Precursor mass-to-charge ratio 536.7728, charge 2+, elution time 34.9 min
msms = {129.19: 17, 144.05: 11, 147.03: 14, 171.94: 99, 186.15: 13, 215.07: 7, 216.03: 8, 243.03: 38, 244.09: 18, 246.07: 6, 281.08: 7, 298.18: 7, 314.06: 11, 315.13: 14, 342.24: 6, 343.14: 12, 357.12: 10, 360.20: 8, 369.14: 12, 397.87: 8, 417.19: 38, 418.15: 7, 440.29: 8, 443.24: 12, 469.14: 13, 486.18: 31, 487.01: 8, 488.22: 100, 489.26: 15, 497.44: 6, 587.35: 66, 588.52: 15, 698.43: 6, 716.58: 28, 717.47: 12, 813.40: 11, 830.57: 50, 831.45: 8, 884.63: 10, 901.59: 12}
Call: [+43.0058]-GAANEVAGNVK
Match confidence: 90%
Precursor error: +0.1 ppm
Bonds covered: 9 of 10
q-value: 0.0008
Species: Methylorubrum extorquens
Order not fixed by the main ion series: G1-A2
What each peak is:
| m/z | ion |
|---|---|
| 147.03 | y(1) |
| 246.07 | y(2) |
| 360.20 | y(3) |
| 417.19 | y(4) |
| 488.22 | y(5) |
| 587.35 | y(6) |
| 716.58 | y(7) |
| 830.57 | y(8) |
| 901.59 | y(9) |
| 171.94 | b(2) |
| 243.03 | b(3) |
| 357.12 | b(4) |
| 486.18 | b(5) |
| 129.19 | y(1)-H2O |
| 342.24 | y(3)-H2O |
| 343.14 | y(3)-NH3 |
| 698.43 | y(7)-H2O |
| 813.40 | y(8)-NH3 |
| 469.14 | b(5)-NH3 |
| 144.05 | a(2) |
| 215.07 | a(3) |
| 418.15 | y(4) 13C |
| 487.01 | b(5) 13C |
| 489.26 | y(5) 13C |
| 588.52 | y(6) 13C |
| 717.47 | y(7) 13C |
| 831.45 | y(8) 13C |

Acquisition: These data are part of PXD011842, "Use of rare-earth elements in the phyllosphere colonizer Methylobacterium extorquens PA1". organism=Methylorubrum extorquens PA1. Recorded for this sample: strain: PA1; material: bacterial cells; setting: in planta (Arabidopsis thaliana phyllosphere). The digestion used trypsin. Which instrument and fragmentation? Orbitrap Fusion and HCD. MS2 resolution: low (0.5 m/z tolerance).